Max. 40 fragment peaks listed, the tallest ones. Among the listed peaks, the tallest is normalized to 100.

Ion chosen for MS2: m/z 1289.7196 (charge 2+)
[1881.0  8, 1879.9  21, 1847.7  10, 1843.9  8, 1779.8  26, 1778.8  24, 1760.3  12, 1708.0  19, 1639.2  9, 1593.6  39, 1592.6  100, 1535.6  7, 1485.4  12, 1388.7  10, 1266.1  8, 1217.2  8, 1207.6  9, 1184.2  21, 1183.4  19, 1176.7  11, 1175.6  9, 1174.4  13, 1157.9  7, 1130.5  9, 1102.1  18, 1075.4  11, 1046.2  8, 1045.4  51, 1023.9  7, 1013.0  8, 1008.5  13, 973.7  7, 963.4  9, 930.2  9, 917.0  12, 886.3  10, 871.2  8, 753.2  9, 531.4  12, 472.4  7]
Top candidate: LVYLPLTADGFVDVEKSAEVITAK, probable
Modifications: none
Calculated mass: 2577.3942 Da
Intensity explained: 67%
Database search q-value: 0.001
Protein match: cysteine desulfurase (C8U37_1128, A0A2T5IIS8)
Protein positions: 140-163
Residues whose order the peaks leave open: L1-V2, P5-L6, V12-D13, E15-S17, A18-E19, V20-I21, T22-K24
Explained peaks:
  531.4 y5
  871.2 b8
  1045.4 y20²⁺
  1075.4 y10
  1102.1 y21²⁺
  1130.5 b21²⁺
  1174.4 y11
  1175.6 y11 13C
  1183.4 y22²⁺
  1388.7 y13
  1535.6 y14
  1592.6 y15
  1593.6 y15 13C
  1708.0 y16
  1778.8 y17
  1779.8 y17 13C
  1847.7 b17
  1879.9 y18
  1881.0 y18 13C

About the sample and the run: Sample source (organism): Trichococcus patagoniensis. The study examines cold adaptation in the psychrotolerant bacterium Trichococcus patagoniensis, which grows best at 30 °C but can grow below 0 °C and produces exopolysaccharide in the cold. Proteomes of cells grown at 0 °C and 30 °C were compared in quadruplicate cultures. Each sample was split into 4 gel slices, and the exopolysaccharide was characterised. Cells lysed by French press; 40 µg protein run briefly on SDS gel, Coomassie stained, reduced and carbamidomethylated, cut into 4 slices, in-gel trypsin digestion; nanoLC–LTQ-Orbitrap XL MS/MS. Experimental condition: strain: DSM 18806T; material: cells; treatment: growth at 30 °C; extract: French press lysate, in-gel tryptic digest; fraction: gel slice b. The protease here was trypsin. Fragmentation type: CID. MS2 resolution: low (0.5 m/z tolerance).